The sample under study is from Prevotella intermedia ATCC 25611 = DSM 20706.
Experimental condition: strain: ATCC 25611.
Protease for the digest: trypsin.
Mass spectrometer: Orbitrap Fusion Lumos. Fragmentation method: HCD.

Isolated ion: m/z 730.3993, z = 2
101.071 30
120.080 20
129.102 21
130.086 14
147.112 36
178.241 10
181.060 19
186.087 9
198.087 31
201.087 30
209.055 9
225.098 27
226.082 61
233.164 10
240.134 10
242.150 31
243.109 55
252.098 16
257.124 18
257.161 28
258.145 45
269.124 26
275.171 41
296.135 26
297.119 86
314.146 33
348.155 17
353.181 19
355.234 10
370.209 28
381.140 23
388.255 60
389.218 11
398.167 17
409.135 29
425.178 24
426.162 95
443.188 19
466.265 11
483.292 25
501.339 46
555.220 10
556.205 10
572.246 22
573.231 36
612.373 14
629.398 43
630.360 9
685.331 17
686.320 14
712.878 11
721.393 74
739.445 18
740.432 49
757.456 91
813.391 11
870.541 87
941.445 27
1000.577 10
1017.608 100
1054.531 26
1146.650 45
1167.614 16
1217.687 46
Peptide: QNAEFIQQLLQK (0.99)
Modified residues: none; Molecular formula: C65H106N18O20; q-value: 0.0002; Order not fixed by the main ion series: Q1-N2
Matched peaks:
147.112  y1+
275.171  y2+
388.255  y3+
501.339  y4+
629.398  y5+
757.456  y6+
870.541  y7+
1017.608  y8+
1146.650  y9+
1217.687  y10+
243.109  b2+
314.146  b3+
443.188  b4+
129.102  y1-H2O+
130.086  y1-NH3+
257.161  y2-H2O+
258.145  y2-NH3+
612.373  y5-NH3+
740.432  y6-NH3+
1000.577  y8-NH3+
225.098  b2-H2O+
226.082  b2-NH3+
296.135  b3-H2O+
297.119  b3-NH3+
425.178  b4-H2O+
426.162  b4-NH3+
572.246  b5-H2O+
573.231  b5-NH3+
685.331  b6-H2O+
686.320  b6-NH3+
813.391  b7-H2O+
941.445  b8-H2O+
1054.531  b9-H2O+
1167.614  b10-H2O+
101.071  a1+
721.393  precursor-H2O++
186.087  int. NA
201.087  int. AE
242.150  int. IQ
257.124  int. QQ
348.155  int. AEF
355.234  int. QLL
370.209  int. IQQ
389.218  int. FIQ
483.292  int. IQQL
120.080  F immonium